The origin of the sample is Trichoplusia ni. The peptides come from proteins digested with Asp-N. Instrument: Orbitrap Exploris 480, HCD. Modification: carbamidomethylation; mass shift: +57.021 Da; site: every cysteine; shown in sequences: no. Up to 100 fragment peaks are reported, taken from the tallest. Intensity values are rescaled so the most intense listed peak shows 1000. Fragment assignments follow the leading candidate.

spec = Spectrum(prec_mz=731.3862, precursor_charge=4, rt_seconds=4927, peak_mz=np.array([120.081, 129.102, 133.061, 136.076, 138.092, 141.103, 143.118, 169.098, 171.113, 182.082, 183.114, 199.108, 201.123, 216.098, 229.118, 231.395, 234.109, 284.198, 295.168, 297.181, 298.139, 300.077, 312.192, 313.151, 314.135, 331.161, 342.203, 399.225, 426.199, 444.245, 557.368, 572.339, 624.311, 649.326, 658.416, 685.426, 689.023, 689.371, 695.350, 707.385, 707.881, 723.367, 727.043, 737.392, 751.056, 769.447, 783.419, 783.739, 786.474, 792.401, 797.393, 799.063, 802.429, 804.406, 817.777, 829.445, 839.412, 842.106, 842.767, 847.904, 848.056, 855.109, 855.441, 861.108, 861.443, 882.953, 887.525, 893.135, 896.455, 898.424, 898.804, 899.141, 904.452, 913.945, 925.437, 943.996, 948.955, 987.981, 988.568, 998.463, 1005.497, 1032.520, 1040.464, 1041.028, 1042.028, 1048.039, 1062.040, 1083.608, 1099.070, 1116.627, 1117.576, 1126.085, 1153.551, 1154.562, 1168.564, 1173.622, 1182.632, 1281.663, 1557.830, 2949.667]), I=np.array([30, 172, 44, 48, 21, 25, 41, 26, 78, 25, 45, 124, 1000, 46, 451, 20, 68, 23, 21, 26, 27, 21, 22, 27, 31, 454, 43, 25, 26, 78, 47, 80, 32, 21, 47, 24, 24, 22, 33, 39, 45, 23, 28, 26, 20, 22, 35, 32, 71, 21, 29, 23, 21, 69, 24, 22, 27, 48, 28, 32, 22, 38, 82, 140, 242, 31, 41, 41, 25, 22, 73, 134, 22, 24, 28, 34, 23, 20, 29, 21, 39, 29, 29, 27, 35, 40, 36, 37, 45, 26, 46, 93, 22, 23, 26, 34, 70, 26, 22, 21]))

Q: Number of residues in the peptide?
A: It contains 27 residues.

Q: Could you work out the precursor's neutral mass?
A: First m/z − 1.00728, then × 4: 2921.516 Da.

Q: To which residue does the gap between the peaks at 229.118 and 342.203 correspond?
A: The residue matching the gap of 113.085 is leucine or isoleucine (L/I), residue mass 113.084.

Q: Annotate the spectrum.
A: 133.061 is y1+, 234.109 is y2+, 331.161 is y3+, 444.245 is y4+, 572.339 is y5+, 685.426 is y6+, 786.474 is y7+, 887.525 is y8+, 988.568 is y9+, 1116.627 is y10+, 707.385 is y13++, 943.996 is y17++, 1048.039 is y19++, 804.406 is y22+++, 842.106 is y23+++, 861.108 is y24+++, 898.804 is y25+++, 229.118 is b2+, 342.203 is b3+, 399.225 is b4+, 216.098 is y2-H2O+, 313.151 is y3-H2O+, 314.135 is y3-NH3+, 769.447 is y7-NH3+, 201.123 is a2+, 141.103 is internal PA-CO, 143.118 is internal LG-CO, 169.098 is internal PA, 171.113 is internal LG, 199.108 is internal PT, 284.198 is internal LLG, 298.139 is internal PAE, 312.192 is internal LPT, 426.199 is internal PAEQ, 707.881 is y13++ isotope, 861.443 is y24+++ isotope, 899.141 is y25+++ isotope

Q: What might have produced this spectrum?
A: DLLGLSQTHATEDKPAEQTTTIKLPTN
Match probability: 0.99

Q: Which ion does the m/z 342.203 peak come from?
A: m/z 342.203, ion b3+, the first 3 residues (DLL), charge 1+.

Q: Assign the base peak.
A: The peak at m/z 201.123 comes from a2+, that is, the first 2 residues (DL), charge 1+, minus CO.